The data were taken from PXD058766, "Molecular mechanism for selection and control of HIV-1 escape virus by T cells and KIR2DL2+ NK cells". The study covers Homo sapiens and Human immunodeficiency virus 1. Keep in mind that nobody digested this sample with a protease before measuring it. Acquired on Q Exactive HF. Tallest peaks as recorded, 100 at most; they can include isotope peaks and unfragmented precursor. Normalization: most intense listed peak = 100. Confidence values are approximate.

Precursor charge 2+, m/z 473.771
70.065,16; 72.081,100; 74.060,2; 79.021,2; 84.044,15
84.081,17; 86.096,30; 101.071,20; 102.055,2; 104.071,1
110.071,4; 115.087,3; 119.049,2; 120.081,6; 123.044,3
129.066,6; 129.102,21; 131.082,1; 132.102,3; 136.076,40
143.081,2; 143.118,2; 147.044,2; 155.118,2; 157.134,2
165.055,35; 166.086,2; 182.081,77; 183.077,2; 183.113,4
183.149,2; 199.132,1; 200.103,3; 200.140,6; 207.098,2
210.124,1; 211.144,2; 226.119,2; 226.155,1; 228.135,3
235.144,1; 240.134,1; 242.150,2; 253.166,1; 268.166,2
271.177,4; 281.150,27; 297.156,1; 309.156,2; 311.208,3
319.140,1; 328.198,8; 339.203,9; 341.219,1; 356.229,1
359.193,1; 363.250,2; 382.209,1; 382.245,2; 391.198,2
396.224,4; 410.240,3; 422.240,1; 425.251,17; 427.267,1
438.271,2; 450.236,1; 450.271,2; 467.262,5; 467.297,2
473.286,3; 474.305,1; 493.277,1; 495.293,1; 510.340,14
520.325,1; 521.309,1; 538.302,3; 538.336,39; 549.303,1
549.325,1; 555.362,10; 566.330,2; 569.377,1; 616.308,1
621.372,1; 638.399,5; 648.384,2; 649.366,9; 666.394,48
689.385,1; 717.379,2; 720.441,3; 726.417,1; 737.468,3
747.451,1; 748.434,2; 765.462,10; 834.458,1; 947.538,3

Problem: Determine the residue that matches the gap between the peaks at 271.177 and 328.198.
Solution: Measured gap 57.021 versus residue mass 57.021: a match to glycine (G).

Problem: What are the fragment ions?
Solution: 182.081 is y1 +Y | 281.150 is y2 +V | 200.140 is b2 +KA | 271.177 is b3 +A | 328.198 is b4 +G | 425.251 is b5 +P | 538.336 is b6 +L | 666.394 is b7 +Q | 765.462 is b8 +V | 391.198 is y3-H2O | 183.113 is b2-NH3 | 253.166 is b3-H2O | 520.325 is b6-H2O | 521.309 is b6-NH3 | 648.384 is b7-H2O | 649.366 is b7-NH3 | 747.451 is b8-H2O | 748.434 is b8-NH3 | 510.340 is a6 | 638.399 is a7 | 737.468 is a8 | 115.087 is internal AA-CO | 129.066 is internal AG | 143.081 is internal AA | 183.149 is internal PL-CO | 200.103 is internal AAG | 211.144 is internal PL | 226.119 is internal AGP | 228.135 is internal QV | 242.150 is internal LQ | 268.166 is internal GPL | 297.156 is internal AAGP | 339.203 is internal PLQ | 341.219 is internal LQV | 396.224 is internal GPLQ | 438.271 is internal PLQV | 70.065 is imm P | 72.081 is imm V | 84.044 is imm Q-NH3 | 84.081 is imm K-NH3 | 86.096 is imm L/I | 101.071 is imm Q | 136.076 is imm Y

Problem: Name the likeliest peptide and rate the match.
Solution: KAAGPLQVY [near certain, 99%]